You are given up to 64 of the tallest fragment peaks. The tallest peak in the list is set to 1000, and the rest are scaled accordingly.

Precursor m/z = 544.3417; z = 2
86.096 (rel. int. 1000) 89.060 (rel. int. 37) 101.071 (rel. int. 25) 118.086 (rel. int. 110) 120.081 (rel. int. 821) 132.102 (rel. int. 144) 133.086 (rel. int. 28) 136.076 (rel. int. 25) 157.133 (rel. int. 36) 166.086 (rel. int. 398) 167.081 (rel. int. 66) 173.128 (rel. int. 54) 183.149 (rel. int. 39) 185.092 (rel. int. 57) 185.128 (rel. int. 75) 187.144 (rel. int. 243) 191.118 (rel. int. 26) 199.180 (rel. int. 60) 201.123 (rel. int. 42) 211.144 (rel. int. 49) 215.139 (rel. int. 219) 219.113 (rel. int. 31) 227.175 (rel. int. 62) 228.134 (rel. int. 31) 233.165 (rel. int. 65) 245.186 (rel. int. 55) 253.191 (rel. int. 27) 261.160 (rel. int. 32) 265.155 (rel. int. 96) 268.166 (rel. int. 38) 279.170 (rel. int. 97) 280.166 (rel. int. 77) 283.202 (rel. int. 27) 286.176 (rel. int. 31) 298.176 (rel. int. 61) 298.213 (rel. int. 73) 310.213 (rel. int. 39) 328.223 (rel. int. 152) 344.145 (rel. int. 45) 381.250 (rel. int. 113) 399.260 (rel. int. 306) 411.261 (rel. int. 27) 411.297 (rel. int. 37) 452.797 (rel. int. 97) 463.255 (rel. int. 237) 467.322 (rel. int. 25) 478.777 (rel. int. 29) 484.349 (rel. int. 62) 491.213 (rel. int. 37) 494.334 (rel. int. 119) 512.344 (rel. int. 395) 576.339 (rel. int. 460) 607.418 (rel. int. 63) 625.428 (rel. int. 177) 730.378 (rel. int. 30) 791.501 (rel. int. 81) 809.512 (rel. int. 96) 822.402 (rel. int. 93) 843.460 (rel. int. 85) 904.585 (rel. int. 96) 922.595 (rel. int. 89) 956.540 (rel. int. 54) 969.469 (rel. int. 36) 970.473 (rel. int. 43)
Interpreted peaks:
- y1 +F, 166.086
- y2 +I, 279.170
- y4 +PS, 463.255
- y5 +L, 576.339
- b2 +TL, 215.139
- b3 +I, 328.223
- b4 +A, 399.260
- b5 +I, 512.344
- b6 +L, 625.428
- b8 +PS, 809.512
- b9 +I, 922.595
- y2-H2O, 261.160
- b3-H2O, 310.213
- b4-H2O, 381.250
- b5-H2O, 494.334
- b6-H2O, 607.418
- b8-H2O, 791.501
- b9-H2O, 904.585
- a2, 187.144
- a5, 484.349
- int IA-CO, 157.133
- int PS-H2O, 167.081
- int SI-CO, 173.128
- int LP-CO, 183.149
- int PS, 185.092
- int IA, 185.128
- int LI-CO, 199.180
- int SI, 201.123
- int LP, 211.144
- int LI, 227.175
- int LPS-H2O, 280.166
- int LPS, 298.176
- int LIA, 298.213
- int ILPS, 411.261
- int LIAI, 411.297
- imm. L/I, 86.096
- imm. F, 120.081
Ranked matches: {"TLIAILPSIF": "very high, 99%"}
Modifications: none
Chemical formula: C54H90N10O13
Calculated monoisotopic mass: 1086.6689 Da
Error: -0.0 ppm
Matched intensity: 82%
Backbone bonds with an ion: 7 of 9
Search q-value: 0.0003
Protein: Dolichyl pyrophosphate Glc1Man9GlcNAc2 alpha-1,3-glucosyltransferase (ALG8, Q9BVK2)
Location: 341-350
Protein's organism: Homo sapiens
Stretches of unproven order: T1-L2, P7-S8

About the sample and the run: Taxonomy: Homo sapiens. Conditions of this sample: run type: fraction series; strain: SK-N-MC expressing HLA-A*02:01; material: cells; health: Ewing sarcoma; treatment: interferon gamma; dose: 100 IU/mL; time: 24 h; extract: HLA class I peptides (bb7.2 immunoprecipitation); fraction: 9. The workflow contained no protease digestion step. Fragmentation by HCD; spectra measured on Orbitrap Fusion.